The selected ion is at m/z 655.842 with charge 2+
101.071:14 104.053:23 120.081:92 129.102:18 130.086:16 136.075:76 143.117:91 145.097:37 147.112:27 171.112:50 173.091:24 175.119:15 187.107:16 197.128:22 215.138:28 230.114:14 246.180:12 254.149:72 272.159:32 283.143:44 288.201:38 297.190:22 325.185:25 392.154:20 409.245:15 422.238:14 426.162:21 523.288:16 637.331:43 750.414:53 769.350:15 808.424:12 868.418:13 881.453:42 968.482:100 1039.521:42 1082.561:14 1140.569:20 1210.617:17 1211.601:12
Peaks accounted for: 104.053: immonium M; 129.102: y1-H2O; 130.086: y1-NH3; 136.075: immonium Y; 143.117: a2; 145.097: int(TA-CO); 147.112: y1; 171.112: b2; 173.091: int(TA); 197.128: int(LT-H2O); 215.138: int(LT); 246.180: y2; 254.149: b3-H2O; 272.159: b3; 325.185: b4-H2O; 392.154: int(NNY); 409.245: y3; 523.288: y4; 637.331: y5; 750.414: y6; 881.453: y7; 968.482: y8; 1039.521: y9; 1140.569: y10
Peptide: GLTASMINNYVK - 0.99
PTMs: none; Elemental formula: C57H95N15O18S; Explained intensity: 71%; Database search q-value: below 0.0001; Species: Streptococcus mutans; Precursor neutral mass: 1309.669 Da; Residues whose order the peaks leave open: G1-L2

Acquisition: Taxonomy: Streptococcus mutans serotype C. Sample conditions: material: cytoplasmic membrane; medium: Terleckyj defined medium; genotype: srtA deletion. Digestion of the proteins employed trypsin. The spectra were recorded on Q Exactive HF.